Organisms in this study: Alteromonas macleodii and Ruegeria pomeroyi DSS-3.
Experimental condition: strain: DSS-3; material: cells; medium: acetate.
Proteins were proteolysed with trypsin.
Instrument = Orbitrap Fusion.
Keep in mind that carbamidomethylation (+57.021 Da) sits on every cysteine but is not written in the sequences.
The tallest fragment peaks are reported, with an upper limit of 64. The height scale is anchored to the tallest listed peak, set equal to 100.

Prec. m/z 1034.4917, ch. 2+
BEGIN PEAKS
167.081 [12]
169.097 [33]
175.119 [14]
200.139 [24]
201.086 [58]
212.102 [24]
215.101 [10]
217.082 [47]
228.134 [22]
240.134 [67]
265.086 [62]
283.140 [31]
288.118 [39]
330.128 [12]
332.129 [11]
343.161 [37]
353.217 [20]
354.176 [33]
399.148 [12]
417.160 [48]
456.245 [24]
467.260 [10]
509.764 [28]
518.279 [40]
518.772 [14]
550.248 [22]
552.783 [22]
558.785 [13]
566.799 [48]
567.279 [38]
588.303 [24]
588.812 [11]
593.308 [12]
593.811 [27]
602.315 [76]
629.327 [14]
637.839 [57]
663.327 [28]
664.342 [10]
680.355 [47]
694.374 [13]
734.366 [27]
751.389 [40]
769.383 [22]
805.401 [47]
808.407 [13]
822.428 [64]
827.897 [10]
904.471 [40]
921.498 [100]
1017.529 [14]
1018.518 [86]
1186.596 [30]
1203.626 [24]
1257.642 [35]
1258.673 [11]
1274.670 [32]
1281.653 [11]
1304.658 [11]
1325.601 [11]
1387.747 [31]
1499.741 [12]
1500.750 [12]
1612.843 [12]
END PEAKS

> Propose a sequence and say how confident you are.
QVAMHIAAVNPAALSEAEMD - firm, 99%

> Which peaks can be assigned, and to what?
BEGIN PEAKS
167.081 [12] none
169.097 [33] int. PA
175.119 [14] none
200.139 [24] a2
201.086 [58] int. EA
212.102 [24] int. NP
215.101 [10] none
217.082 [47] int. SE
228.134 [22] b2
240.134 [67] int. PAA
265.086 [62] y2
283.140 [31] int. NPA
288.118 [39] int. SEA
330.128 [12] int. EAE
332.129 [11] int. AEM
343.161 [37] none
353.217 [20] int. PAAL
354.176 [33] int. NPAA
399.148 [12] none
417.160 [48] int. SEAE
456.245 [24] none
467.260 [10] none
509.764 [28] b10-NH3(2+)
518.279 [40] b10(2+)
518.772 [14] none
550.248 [22] b5-NH3
552.783 [22] none
558.785 [13] none
566.799 [48] b11(2+)
567.279 [38] b5
588.303 [24] none
588.812 [11] none
593.308 [12] b12-H2O(2+)
593.811 [27] b12-NH3(2+)
602.315 [76] b12(2+)
629.327 [14] b13-NH3(2+)
637.839 [57] b13(2+)
663.327 [28] b6-NH3
664.342 [10] none
680.355 [47] b6
694.374 [13] b14(2+)
734.366 [27] b7-NH3
751.389 [40] b7
769.383 [22] none
805.401 [47] b8-NH3
808.407 [13] none
822.428 [64] b8
827.897 [10] none
904.471 [40] b9-NH3
921.498 [100] b9
1017.529 [14] b10-H2O
1018.518 [86] b10-NH3
1186.596 [30] b12-NH3
1203.626 [24] b12
1257.642 [35] b13-NH3
1258.673 [11] none
1274.670 [32] b13
1281.653 [11] none
1304.658 [11] none
1325.601 [11] none
1387.747 [31] b14
1499.741 [12] none
1500.750 [12] none
1612.843 [12] none
END PEAKS

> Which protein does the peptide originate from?
Elongation factor Ts (tsf, Q5LRZ5, Ruegeria pomeroyi), residues 177 to 196.

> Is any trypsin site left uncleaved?
There are none.

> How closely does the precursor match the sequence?
The calculated value is m/z 1034.4955, and the resulting error is -3.7 ppm.